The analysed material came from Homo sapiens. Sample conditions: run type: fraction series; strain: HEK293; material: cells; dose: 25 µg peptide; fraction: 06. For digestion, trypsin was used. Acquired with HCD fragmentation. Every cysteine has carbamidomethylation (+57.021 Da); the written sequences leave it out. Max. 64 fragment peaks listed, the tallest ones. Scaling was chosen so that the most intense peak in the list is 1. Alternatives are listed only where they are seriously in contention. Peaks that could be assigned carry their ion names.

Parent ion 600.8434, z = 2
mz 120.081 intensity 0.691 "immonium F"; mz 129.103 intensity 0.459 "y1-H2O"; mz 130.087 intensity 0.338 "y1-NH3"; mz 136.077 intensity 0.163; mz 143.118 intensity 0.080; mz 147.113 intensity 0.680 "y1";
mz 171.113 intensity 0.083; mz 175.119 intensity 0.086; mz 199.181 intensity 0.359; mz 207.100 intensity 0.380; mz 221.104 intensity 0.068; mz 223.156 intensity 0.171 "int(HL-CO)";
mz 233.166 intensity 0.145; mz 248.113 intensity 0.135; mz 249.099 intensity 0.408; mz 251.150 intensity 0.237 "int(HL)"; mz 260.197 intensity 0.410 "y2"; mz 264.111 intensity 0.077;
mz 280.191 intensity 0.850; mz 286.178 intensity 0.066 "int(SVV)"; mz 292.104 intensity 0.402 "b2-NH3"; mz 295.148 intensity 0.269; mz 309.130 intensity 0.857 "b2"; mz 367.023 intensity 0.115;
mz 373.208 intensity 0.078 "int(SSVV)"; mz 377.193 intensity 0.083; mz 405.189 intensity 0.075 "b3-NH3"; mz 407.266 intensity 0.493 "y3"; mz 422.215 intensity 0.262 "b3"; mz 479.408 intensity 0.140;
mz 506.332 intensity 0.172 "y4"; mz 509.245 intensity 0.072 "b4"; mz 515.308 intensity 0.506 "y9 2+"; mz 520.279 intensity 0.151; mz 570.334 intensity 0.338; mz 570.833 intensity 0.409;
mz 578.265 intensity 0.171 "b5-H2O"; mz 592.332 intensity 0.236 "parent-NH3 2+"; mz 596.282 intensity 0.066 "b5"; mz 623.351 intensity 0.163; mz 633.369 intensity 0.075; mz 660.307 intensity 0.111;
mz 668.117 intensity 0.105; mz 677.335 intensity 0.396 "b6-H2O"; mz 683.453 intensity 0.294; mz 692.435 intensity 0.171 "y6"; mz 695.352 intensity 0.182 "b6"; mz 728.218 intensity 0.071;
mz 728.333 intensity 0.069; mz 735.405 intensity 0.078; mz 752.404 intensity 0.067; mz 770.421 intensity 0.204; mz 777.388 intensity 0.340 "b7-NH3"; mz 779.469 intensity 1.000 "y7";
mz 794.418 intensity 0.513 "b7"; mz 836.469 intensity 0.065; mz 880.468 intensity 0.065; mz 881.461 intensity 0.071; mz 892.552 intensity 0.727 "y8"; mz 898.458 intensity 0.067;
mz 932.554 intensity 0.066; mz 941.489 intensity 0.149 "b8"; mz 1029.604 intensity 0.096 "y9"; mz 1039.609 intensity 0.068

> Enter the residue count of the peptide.
10 residues in total.

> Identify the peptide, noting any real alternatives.
[Carbamyl]-QHLSSVVFIK, probability 99%